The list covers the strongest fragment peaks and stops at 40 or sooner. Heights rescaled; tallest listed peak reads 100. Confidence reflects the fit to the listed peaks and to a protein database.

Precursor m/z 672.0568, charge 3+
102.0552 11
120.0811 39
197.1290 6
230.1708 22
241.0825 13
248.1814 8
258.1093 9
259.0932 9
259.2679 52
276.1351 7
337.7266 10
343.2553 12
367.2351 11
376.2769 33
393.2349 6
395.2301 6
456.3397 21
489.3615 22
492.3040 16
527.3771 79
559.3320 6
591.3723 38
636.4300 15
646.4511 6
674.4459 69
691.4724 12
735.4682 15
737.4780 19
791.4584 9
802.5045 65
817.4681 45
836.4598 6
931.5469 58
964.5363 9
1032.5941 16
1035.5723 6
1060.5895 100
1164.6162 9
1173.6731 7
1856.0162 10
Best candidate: (tmt)-YVVPEFAEITFLK(tmt)
Probability: 0.90
Mods: a TMT 6/10/11-plex tag on the N-terminus and a TMT 6/10/11-plex tag on K13
Elemental formula: C93[13C]8H154N16[15N]2O24
Share of listed intensity explained: 32%
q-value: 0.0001
From protein: Phenolic acid decarboxylase PadC (padC, O07006)
Taxon: Bacillus subtilis
Measured neutral mass: 2013.149 Da
Explained peaks:
102.0552 11 immonium E
120.0811 39 immonium F
197.1290 6 ?
230.1708 22 cleaved tag
241.0825 13 ?
248.1814 8 ?
258.1093 9 ?
259.0932 9 ?
259.2679 52 ?
276.1351 7 ?
337.7266 10 ?
343.2553 12 ?
367.2351 11 ?
376.2769 33 y_1
393.2349 6 b_1
395.2301 6 ?
456.3397 21 ?
489.3615 22 y_2
492.3040 16 b_2
527.3771 79 ?
559.3320 6 ?
591.3723 38 b_3
636.4300 15 y_3
646.4511 6 ?
674.4459 69 ?
691.4724 12 ?
735.4682 15 ?
737.4780 19 y_4
791.4584 9 ?
802.5045 65 ?
817.4681 45 b_5
836.4598 6 ?
931.5469 58 ?
964.5363 9 b_6
1032.5941 16 ?
1035.5723 6 b_7
1060.5895 100 ?
1164.6162 9 b_8
1173.6731 7 ?
1856.0162 10 ?

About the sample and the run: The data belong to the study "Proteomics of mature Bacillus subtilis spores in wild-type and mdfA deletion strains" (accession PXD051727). The specimen is from Bacillus subtilis PY79. Enzyme used for proteolysis: trypsin. Data acquired on Orbitrap Fusion.